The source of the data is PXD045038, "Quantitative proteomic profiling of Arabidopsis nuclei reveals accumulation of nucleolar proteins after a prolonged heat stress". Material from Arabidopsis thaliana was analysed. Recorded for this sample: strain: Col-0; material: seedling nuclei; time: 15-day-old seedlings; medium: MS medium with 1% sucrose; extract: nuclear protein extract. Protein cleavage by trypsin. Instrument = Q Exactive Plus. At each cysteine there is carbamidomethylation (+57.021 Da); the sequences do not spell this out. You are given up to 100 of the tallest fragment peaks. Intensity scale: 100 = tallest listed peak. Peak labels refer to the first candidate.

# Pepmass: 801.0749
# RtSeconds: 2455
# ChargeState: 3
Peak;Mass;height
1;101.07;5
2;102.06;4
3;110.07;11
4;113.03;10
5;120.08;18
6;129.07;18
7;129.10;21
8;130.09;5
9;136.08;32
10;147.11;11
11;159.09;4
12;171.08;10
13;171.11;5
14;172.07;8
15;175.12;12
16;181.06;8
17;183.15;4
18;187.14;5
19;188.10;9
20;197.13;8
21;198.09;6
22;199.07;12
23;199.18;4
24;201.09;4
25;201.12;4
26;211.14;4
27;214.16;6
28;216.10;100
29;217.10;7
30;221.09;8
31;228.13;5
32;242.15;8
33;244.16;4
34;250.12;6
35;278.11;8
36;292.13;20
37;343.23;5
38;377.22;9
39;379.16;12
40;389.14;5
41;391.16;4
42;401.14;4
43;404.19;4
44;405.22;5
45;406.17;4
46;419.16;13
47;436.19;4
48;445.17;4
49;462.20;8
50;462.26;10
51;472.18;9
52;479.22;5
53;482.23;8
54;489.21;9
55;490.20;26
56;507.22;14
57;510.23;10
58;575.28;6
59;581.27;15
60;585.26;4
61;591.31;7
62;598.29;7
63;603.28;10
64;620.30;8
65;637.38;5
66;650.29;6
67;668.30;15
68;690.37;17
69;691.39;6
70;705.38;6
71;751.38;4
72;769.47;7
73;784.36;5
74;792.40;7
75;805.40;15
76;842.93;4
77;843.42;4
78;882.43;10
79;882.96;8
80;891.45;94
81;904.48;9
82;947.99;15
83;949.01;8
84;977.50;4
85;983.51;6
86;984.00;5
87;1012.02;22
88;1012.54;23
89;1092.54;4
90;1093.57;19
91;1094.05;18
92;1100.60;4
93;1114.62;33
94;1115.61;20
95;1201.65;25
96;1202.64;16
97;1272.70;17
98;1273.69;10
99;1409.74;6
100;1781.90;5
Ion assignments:
175.12 y1
462.26 y4
591.31 y5
690.37 y6
805.40 y7
904.48 y8
1114.62 y10
1201.65 y11
1272.70 y12
1409.74 y13
705.38 y13++
792.40 y15++
842.93 y16++
1781.90 y17
891.45 y17++
947.99 y18++
983.51 y19++
1012.02 y20++
1093.57 y21++
216.10 b2
379.16 b3
436.19 b4
507.22 b5
620.30 b6
882.43 y17-H2O++
882.96 y17-NH3++
198.09 b2-H2O
199.07 b2-NH3
419.16 b4-NH3
489.21 b5-H2O
490.20 b5-NH3
603.28 b6-NH3
188.10 a2
479.22 a5
101.07 int. GA-CO
129.07 int. GA
183.15 int. IP-CO
201.12 int. SL
211.14 int. IP
221.09 int. YG
242.15 int. GAI
250.12 int. NY-CO
278.11 int. NY
292.13 int. YGA
510.23 int. PTSSH
581.27 int. PTSSHA
102.06 imm. E
110.07 imm. H
136.08 imm. Y
217.10 b2 isotope
Top candidate: TNYGAIPTSSHASPLVDVESLSR [secure]
Modifications: none
Elemental formula: C103H165N29O37
Precursor error: +4.5 ppm
Explained intensity: 66%
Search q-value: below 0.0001
Order not fixed by the main ion series: T1-N2, P14-L15, S20-S22